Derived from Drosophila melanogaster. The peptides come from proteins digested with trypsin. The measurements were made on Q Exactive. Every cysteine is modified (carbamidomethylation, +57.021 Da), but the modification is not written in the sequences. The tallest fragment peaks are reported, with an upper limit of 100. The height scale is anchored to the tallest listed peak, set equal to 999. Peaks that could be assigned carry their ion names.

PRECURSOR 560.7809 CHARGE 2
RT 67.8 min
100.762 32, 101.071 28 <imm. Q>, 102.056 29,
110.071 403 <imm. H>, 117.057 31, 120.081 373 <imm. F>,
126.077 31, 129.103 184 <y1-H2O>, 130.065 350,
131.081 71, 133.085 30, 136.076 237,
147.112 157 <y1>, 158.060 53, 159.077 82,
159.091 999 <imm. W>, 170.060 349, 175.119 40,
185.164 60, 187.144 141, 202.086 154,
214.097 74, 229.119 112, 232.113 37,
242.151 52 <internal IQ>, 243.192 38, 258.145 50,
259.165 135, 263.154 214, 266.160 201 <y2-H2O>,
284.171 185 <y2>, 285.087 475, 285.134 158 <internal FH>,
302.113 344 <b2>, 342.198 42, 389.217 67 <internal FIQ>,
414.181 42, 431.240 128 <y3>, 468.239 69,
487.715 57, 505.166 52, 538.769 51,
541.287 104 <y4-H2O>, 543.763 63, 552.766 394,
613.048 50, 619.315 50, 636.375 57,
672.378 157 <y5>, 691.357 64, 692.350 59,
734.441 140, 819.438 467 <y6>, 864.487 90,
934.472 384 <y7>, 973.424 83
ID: WDFIQFHK
Chance of being right: 99%
Molecular formula: C56H73N13O12 | Theoretical neutral mass: 1119.5502 Da | Precursor mass error: -2.6 ppm | Matched intensity: 51% | Bonds covered: 6 of 7 | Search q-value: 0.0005 | Neutral mass: 1119.547 Da | Order not fixed by the main ion series: I4-Q5